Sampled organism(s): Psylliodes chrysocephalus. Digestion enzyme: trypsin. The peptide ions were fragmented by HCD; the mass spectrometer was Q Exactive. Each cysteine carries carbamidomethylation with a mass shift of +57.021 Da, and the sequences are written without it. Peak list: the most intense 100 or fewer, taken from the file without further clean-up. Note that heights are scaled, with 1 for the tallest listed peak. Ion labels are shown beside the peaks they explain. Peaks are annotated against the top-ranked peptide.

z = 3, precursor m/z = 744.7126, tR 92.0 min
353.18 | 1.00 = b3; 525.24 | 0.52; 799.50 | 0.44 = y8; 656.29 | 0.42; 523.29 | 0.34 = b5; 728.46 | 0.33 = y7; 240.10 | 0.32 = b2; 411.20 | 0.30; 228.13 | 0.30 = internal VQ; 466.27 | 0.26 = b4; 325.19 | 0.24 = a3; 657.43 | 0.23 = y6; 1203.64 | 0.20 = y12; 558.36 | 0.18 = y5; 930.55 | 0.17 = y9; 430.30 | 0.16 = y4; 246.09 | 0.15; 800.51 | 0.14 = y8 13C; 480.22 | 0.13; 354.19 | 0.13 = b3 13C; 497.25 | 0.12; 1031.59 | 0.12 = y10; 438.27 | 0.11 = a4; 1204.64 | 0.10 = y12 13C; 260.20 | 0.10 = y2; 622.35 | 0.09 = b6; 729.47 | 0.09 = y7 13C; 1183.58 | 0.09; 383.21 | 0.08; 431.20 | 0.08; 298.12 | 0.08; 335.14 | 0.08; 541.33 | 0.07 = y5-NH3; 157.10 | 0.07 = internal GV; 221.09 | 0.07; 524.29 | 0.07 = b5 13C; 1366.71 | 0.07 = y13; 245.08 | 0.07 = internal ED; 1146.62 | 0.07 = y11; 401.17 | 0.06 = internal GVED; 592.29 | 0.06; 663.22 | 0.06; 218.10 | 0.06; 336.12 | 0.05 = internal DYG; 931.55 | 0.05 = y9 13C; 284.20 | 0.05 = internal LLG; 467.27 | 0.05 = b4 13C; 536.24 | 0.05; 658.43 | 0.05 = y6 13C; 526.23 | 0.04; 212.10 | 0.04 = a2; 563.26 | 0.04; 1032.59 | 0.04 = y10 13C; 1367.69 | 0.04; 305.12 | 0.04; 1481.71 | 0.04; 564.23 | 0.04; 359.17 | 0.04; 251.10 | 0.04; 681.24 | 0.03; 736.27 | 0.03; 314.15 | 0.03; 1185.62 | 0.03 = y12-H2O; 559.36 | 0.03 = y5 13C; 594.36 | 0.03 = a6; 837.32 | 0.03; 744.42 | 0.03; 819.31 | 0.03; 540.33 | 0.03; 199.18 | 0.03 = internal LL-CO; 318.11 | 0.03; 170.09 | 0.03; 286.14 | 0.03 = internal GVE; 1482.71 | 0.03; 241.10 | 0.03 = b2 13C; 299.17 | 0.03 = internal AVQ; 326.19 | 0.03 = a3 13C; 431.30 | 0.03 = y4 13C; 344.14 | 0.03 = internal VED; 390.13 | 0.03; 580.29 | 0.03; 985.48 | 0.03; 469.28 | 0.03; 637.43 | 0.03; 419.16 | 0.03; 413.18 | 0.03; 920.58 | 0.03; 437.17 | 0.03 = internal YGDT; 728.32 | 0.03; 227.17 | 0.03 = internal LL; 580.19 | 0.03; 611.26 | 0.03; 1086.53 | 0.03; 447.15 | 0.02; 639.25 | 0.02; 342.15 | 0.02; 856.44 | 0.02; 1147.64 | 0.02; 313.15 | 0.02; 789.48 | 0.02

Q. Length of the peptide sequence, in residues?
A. 21 residues long.

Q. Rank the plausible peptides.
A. (pyro)-QQLLGVEDYGDTMAAVQGLLK, confident